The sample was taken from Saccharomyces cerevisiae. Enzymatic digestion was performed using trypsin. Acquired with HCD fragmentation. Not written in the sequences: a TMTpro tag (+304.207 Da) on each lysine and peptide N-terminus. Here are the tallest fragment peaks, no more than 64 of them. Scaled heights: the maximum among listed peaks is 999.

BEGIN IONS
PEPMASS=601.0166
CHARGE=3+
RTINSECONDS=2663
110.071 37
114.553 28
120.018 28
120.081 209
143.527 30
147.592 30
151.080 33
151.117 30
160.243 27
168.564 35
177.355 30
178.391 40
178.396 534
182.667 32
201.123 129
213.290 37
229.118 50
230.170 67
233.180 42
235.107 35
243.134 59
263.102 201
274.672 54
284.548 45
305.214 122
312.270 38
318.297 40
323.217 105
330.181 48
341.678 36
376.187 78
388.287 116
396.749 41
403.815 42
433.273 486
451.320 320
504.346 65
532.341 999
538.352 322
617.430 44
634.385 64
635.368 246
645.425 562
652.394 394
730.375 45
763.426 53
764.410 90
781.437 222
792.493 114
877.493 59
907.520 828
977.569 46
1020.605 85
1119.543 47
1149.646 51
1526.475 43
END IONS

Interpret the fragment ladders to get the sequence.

In neutral form, the 3+ precursor at m/z 601.0166 has a mass of 1800.028 Da.

y ions: C-terminus first, starting mass water plus a proton (19.018):
y1 451.320: +432.302 = K(+304.21)
y2 538.352: +87.032 = S
y3 652.394: +114.042 = N
y4 781.437: +129.043 = E
MH+ - last y ion: 1019.60 = a gap of unknown composition

The b-ion series, read from the N-terminus, with a start of 1.007 (one proton):
b1 433.273: +432.266 = Q with the terminal +304.21
b2 532.341: +99.068 = V
b3 645.425: +113.084 = L/I
b4 792.493: +147.068 = F
b5 907.520: +115.027 = D
b6 1020.605: +113.085 = L/I
b7 1149.646: +129.041 = E
MH+ less water exceeds the last b ion by 633.38, corresponding to a gap of unknown composition

The spectrum is assigned to QVIFDLENSK, calculated mass 1800.028 Da. The steps do not tell L from I, so the letters chosen there are not shown by the ladders.

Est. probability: 0.99
Ion assignments: 120.081 Imm-F, 201.123 int(DL-CO), 229.118 int(DL), 235.107 int(FD-CO), 243.134 int(LE), 263.102 int(FD), 305.214 intact tag, 376.187 int(IFD), 433.273 b1, 451.320 y1, 504.346 a2, 532.341 b2, 538.352 y2, 617.430 a3, 634.385 y3-H2O, 635.368 y3-NH3, 645.425 b3, 652.394 y3, 763.426 y4-H2O, 764.410 y4-NH3, 781.437 y4, 792.493 b4, 877.493 y5-NH3, 907.520 b5, 1020.605 b6, 1149.646 b7